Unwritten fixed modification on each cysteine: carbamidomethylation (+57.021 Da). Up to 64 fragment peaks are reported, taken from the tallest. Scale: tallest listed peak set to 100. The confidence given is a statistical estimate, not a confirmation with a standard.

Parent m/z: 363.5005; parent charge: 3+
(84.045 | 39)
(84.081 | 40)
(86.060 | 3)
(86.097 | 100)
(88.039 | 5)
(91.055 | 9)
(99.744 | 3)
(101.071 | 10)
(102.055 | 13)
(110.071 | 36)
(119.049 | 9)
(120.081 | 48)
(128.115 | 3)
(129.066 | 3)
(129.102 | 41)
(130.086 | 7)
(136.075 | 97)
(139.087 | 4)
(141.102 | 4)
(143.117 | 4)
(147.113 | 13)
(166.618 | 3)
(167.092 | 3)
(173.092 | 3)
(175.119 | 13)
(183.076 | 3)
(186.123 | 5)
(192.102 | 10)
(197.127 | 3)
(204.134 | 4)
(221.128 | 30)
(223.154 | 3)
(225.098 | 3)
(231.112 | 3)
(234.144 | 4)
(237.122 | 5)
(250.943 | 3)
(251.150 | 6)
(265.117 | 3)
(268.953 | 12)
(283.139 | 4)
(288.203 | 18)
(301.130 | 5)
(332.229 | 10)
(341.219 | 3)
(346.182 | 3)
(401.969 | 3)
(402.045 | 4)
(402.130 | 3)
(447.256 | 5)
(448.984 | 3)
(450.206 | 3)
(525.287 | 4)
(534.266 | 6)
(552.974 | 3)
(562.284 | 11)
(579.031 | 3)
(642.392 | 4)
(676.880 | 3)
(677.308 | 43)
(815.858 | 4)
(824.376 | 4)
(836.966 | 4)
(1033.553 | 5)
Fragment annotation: 147.11: y1; 332.23: y3; 166.62: y3^2+; 447.26: y4; 562.28: y5; 677.31: y6; 824.38: y7; 265.12: b2; 129.10: y1-H2O; 130.09: y1-NH3; 237.12: a2; 84.08: immonium K-NH3; 88.04: immonium D; 120.08: immonium F; 136.08: immonium Y
Candidate sequences:
- YTFDDDGKK - 98%
Mods: none
Calculated mass: 1087.4822 Da
Backbone bonds with an ion: 6 of 8
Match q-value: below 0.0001
Protein: Hemicentin-1 (A0A5K4FDL1)
Organism: Schistosoma mansoni
Measured neutral mass: 1087.480 Da

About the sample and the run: The specimen is from Schistosoma mansoni. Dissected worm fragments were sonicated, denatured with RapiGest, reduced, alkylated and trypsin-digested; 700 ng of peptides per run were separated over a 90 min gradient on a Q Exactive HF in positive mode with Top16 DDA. Conditions of this sample: material: esophageal fragment of adult worm; time: adult, 45 days after mouse infection. The proteins were cleaved with trypsin. Spectrometer: Q Exactive HF.